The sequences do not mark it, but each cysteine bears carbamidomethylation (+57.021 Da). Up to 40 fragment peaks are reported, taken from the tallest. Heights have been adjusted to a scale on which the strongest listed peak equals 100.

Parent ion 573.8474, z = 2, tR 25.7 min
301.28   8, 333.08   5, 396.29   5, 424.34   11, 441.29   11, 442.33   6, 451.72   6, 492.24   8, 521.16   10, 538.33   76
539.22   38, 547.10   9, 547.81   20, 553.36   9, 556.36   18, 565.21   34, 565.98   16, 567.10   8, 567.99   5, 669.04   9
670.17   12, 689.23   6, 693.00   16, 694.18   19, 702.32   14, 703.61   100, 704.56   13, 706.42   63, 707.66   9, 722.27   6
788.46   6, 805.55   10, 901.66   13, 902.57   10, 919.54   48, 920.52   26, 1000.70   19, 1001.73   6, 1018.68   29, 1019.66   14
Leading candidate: KVNVPSYLVK, probability 0.99
Modifications: none; Formula: C54H91N13O14; Monoisotopic mass: 1145.6808 Da; Precursor error: -0.5 ppm; Explained intensity: 46%; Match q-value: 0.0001; Protein: Small ribosomal subunit protein uS4 (rpsD, A0AAC9QTD9); Species: Eubacterium limosum; Observed mass: 1145.680 Da; Residues the ladder does not order: S6-V9
Annotated peaks: 424.34 b4-NH3; 441.29 b4; 538.33 b5; 565.21 parent-H2O++; 706.42 y6; 805.55 y7; 919.54 y8; 920.52 y8 iso1; 1000.70 b9; 1001.73 b9 iso1; 1018.68 y9; 1019.66 y9 iso1

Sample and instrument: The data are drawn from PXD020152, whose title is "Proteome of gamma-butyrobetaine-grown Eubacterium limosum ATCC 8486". The sample was taken from Eubacterium limosum. Sample details: strain: ATCC 8486; genome: CP019962.1; material: cells; treatment: gamma-butyrobetaine as growth substrate; dose: 50 mM; medium: defined anaerobic low salt medium. The sample was digested using trypsin. Instrument | Orbitrap Fusion. Fragments were measured at unit resolution, so match them within 0.5 m/z.